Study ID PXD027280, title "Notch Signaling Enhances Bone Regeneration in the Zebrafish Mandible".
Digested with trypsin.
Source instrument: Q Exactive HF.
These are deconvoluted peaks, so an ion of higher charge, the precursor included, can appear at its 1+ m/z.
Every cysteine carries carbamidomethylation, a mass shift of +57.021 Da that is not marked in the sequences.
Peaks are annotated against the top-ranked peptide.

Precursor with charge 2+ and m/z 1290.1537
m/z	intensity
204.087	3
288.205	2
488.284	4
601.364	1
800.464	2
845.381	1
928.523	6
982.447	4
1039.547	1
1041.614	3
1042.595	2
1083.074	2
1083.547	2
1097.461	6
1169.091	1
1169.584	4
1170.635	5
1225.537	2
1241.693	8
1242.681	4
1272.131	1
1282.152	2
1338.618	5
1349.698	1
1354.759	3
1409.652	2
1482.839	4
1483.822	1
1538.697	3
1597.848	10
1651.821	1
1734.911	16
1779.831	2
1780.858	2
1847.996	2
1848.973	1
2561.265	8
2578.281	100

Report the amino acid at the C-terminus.
R = arginine.

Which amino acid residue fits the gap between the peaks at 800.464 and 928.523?
The spacing of 128.059 matches glutamine (Q), whose residue mass is 128.059.

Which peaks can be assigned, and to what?
mz,ion
288.205,y2
488.284,y4
601.364,y5
800.464,y7
928.523,y8
1041.614,y9
1170.635,y10
1241.693,y11
1354.759,y12
1482.839,y13
1597.848,y14
1734.911,y15
1847.996,y16
1039.547,y18^2
1083.074,y19^2
1169.091,y21^2
845.381,b8
982.447,b9
1097.461,b10
1225.537,b11
1338.618,b12
1409.652,b13
1538.697,b14
1779.831,b16

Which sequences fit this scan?
LEGDSTELHDQIAELQAQIAELR
Estimated probability: 0.99

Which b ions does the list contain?
b8, b9, b10, b11, b12, b13, b14 and b16.

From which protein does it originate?
Myosin-9a isoform X1 (myh9a, A0A8M2BD16), residues 1057 to 1079.

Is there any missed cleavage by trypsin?
Zero missed sites.

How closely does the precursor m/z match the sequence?
Error in ppm: +2.1 (calculated m/z 1290.1510).